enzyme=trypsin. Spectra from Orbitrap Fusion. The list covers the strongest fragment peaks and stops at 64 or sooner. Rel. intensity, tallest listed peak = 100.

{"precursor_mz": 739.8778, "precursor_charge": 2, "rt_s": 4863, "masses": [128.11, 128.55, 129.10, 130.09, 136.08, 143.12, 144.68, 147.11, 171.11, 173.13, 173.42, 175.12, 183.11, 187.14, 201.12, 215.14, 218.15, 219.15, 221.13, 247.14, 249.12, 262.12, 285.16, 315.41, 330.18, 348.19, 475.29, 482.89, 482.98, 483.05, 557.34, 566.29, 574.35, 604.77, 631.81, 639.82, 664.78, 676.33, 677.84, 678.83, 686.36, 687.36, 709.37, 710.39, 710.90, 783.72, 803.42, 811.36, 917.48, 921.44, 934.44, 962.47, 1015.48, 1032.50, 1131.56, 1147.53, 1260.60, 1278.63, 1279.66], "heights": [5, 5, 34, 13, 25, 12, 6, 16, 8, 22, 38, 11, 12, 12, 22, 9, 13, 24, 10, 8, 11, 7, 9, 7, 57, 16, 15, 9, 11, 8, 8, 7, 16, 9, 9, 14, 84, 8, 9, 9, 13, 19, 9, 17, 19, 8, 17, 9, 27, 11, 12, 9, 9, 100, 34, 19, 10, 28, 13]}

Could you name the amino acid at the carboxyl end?
Residue: lysine (K).

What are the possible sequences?
VTFVDNNDVSAAVK
Match confidence: firm, 99%
Lower-ranked matches: none

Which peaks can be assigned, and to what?
129.10: y1-H2O
130.09: y1-NH3
143.12: internal-AV-CO
147.11: y1
171.11: internal-AV
173.13: a2
183.11: b2-H2O
201.12: b2
219.15: internal-FV-CO
221.13: internal-TF-CO
247.14: internal-FV
249.12: internal-TF
330.18: b3-H2O
348.19: b3
475.29: y5
557.34: y6-NH3
566.29: y11²⁺
574.35: y6
639.82: y12²⁺
676.33: b6
803.42: y8
917.48: y9
1015.48: y10-NH3
1032.50: y10
1131.56: y11
1260.60: y12-H2O
1278.63: y12

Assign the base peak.
m/z 1032.50 is due to y10, that is, the last 10 residues (DNNDVSAAVK), charge 1+.